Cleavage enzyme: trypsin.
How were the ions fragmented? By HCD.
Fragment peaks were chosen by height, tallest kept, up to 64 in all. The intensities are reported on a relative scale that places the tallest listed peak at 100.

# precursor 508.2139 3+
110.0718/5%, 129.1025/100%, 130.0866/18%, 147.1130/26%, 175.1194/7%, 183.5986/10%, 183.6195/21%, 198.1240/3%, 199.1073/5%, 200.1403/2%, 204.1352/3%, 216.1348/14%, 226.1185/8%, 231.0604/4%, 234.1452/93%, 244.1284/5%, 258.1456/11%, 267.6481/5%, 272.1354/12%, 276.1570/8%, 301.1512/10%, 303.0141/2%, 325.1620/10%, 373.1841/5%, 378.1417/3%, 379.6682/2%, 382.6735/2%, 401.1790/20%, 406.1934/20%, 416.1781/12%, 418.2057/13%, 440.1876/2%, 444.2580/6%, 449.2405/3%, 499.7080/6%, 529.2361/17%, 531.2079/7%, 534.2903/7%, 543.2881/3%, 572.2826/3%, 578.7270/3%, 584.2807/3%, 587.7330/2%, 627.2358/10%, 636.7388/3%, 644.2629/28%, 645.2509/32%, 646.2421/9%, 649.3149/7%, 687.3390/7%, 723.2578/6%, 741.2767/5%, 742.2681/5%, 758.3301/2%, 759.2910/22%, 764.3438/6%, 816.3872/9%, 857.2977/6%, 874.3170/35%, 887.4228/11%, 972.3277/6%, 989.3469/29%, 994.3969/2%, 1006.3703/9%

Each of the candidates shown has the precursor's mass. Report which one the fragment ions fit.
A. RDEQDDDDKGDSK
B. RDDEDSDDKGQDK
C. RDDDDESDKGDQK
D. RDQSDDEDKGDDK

Answer: A (RDEQDDDDKGDSK). In terms of matched b and y ions, the counts are 20 for A, 2 for B, 2 for C and 2 for D.

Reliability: 0.99
Interpreted peaks:
129.1025	y(1)-H2O+
234.1452	y(2)+
874.3170	b(7)+
645.2509	b(11)++
989.3469	b(8)+
644.2629	b(5)+
147.1130	y(1)+
759.2910	b(6)+
401.1790	b(3)+
406.1934	y(4)+
130.0866	y(1)-NH3+
529.2361	b(4)+
216.1348	y(2)-H2O+
416.1781	internal-DDKG
272.1354	b(2)+
325.1620	y(6)++
301.1512	internal-DKG
627.2358	b(5)-NH3+
534.2903	y(5)+
649.3149	y(6)+
857.2977	b(7)-NH3+
764.3438	y(7)+
972.3277	b(8)-NH3+
742.2681	b(6)-NH3+
244.1284	internal-DK
741.2767	b(6)-H2O+
267.6481	y(5)++
373.1841	a(3)+
231.0604	internal-DD
636.7388	b(11)-NH3++
578.7270	b(10)-H2O++
587.7330	b(10)++
994.3969	y(9)+
382.6735	y(7)++
440.1876	y(8)++
Looks chimeric with: KAEGSPNQGK [z=2] - b(2)+ 200.1403, y(2)+ 204.1352, y(5)+ 543.2881, y(7)+ 687.3390, y(8)+ 816.3872, y(9)+ 887.4228